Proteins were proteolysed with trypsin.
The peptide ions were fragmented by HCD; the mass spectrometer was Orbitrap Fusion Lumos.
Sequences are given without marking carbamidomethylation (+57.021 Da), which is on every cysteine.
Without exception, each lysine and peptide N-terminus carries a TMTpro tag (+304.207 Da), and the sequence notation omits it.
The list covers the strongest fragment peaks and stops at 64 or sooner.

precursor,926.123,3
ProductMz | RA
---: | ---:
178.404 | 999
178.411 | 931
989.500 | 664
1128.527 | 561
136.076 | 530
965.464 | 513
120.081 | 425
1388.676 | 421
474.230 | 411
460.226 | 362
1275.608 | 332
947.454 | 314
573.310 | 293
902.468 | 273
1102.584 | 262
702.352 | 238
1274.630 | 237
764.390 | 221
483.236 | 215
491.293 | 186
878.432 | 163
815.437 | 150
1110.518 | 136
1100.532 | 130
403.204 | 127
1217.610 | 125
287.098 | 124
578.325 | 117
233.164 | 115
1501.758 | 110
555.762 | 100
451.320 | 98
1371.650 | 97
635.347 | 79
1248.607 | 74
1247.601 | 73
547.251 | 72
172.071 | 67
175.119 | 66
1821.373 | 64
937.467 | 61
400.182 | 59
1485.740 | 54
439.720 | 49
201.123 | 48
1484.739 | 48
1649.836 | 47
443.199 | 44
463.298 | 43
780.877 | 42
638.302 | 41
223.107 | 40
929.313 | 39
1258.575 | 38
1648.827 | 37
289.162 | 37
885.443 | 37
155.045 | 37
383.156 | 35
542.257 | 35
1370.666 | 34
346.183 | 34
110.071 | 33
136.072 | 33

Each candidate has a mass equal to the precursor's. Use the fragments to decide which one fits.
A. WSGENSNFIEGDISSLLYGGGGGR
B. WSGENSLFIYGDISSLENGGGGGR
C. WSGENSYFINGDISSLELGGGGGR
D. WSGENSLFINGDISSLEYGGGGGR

Candidate C: WSGENSYFINGDISSLELGGGGGR.

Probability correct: 0.99
Matched peaks: 989.50 y11 | 1128.53 b7 | 136.08 imm. Y | 965.46 b6 | 120.08 imm. F | 1388.68 b9 | 460.23 y6 | 947.45 b6-H2O | 573.31 y7 | 902.47 y10 | 1102.58 y12 | 702.35 y8 | 1274.63 y14 | 764.39 b4 | 491.29 b1 | 878.43 b5 | 815.44 y9 | 1110.52 b7-H2O | 1100.53 a7 | 403.20 y5 | 1217.61 y13 | 287.10 internal-NGD | 578.33 b2 | 1501.76 y16 | 1371.65 b9-NH3 | 635.35 b3 | 172.07 internal-NG | 175.12 y1 | 937.47 a6 | 400.18 internal-INGD | 201.12 internal-IS | 1649.84 y17 13C | 443.20 y6-NH3 | 463.30 a1 | 1258.58 b8-NH3 | 1648.83 y17 | 289.16 y3 | 885.44 y10-NH3 | 1370.67 b9-H2O | 346.18 y4